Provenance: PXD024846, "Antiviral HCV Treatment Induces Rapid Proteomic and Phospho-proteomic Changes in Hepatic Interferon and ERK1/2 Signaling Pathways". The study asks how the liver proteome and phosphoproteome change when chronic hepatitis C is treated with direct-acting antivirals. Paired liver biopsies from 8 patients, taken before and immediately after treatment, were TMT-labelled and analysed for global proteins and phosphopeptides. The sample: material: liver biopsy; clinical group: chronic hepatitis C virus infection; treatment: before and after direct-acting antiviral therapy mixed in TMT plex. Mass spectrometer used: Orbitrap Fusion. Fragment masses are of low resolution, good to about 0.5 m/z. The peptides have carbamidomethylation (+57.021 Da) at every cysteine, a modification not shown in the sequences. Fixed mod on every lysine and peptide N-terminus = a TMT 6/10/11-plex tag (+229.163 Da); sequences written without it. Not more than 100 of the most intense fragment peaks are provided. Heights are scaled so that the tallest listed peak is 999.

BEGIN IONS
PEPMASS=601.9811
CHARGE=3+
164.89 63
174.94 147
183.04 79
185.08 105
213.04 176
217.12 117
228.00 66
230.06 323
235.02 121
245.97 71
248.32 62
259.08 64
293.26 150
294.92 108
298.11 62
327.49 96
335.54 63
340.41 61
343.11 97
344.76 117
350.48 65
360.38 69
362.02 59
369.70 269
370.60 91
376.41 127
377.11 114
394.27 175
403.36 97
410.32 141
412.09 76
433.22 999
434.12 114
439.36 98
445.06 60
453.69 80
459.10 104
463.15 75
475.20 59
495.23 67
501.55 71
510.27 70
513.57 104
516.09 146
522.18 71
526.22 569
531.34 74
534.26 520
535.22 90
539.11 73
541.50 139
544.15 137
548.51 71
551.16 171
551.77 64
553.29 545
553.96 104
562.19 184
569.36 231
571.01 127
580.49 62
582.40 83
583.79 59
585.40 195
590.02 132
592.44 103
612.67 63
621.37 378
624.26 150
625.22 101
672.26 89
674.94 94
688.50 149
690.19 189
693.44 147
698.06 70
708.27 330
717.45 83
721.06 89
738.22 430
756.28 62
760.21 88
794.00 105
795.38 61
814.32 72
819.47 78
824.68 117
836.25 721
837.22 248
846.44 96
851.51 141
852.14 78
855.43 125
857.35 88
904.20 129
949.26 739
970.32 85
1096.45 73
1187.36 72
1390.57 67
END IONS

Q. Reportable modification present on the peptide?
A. Yes. Reportable: phosphorylation on S2.

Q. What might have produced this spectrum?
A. LS[Phospho]NPDIFSSTGK (firm)

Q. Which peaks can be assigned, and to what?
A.
- 217.12: y2 2+
- 343.11: b1
- 433.22: y2
- 434.12: y2 13C
- 475.20: b6 2+
- 510.27: b2
- 526.22: b3-H3PO4
- 534.26: y3
- 535.22: y3 13C
- 569.36: precursor-H3PO4 3+
- 592.44: b8 2+
- 621.37: y4
- 624.26: b3
- 708.27: y5
- 738.22: b5-H3PO4
- 836.25: b5
- 837.22: b5 13C
- 855.43: y6
- 949.26: b6
- 1096.45: b7

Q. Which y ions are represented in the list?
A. y2, y3, y4, y5 and y6.

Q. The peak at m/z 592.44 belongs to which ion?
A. m/z 592.44 represents b8 2+, namely the first 8 residues (LSNPDIFS), charge 2+.

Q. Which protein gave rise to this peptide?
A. Microtubule-associated serine/threonine-protein kinase 2 (MAST2, Q6P0Q8), residues 73 to 84.